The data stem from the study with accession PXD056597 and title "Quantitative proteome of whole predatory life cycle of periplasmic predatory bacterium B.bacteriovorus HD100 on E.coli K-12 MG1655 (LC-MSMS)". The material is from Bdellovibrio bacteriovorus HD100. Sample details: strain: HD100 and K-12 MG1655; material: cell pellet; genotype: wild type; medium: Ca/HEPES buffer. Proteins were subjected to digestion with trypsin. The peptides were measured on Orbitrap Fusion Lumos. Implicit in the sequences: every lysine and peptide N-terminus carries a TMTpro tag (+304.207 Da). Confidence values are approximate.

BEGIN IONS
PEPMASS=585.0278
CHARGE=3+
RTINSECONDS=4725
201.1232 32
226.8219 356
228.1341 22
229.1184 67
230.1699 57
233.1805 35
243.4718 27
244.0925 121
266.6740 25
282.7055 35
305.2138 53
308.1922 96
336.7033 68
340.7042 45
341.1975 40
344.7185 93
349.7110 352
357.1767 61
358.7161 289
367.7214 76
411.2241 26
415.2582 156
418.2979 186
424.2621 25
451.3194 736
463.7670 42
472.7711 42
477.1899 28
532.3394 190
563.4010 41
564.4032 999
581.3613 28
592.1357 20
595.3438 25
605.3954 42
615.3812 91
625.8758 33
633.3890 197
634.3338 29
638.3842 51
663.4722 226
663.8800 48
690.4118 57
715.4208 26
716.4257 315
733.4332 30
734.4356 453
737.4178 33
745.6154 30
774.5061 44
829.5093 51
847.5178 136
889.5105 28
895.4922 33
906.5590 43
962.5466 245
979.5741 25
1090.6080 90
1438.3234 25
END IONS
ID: INTTLDQVLK (0.99)
Formula: C66[13C]14H139N15[15N]4O23 | Precursor mass error: -1.5 ppm | Share of listed intensity explained: 64% | Backbone bonds with an ion: 9 of 9 | Source protein: Putative haloacid dehalogenase-like hydrolase (Bd0205, Q6MR89) | Species: Bdellovibrio bacteriovorus | Stretches of unproven order: none
Assignments:
int LD-CO: 201.1232
int QV: 228.1341
int LD: 229.1184
int DQ: 244.0925
y2(2+): 282.7055
whole tag: 305.2138
int LDQ: 357.1767
b1: 418.2979
y1: 451.3194
b2: 532.3394
y2: 564.4032
a3: 605.3954
b3-H2O: 615.3812
b3: 633.3890
y3: 663.4722
b4-H2O: 716.4257
b4: 734.4356
y4-NH3: 774.5061
b5-H2O: 829.5093
b5: 847.5178
y5: 906.5590
b6: 962.5466
b7: 1090.6080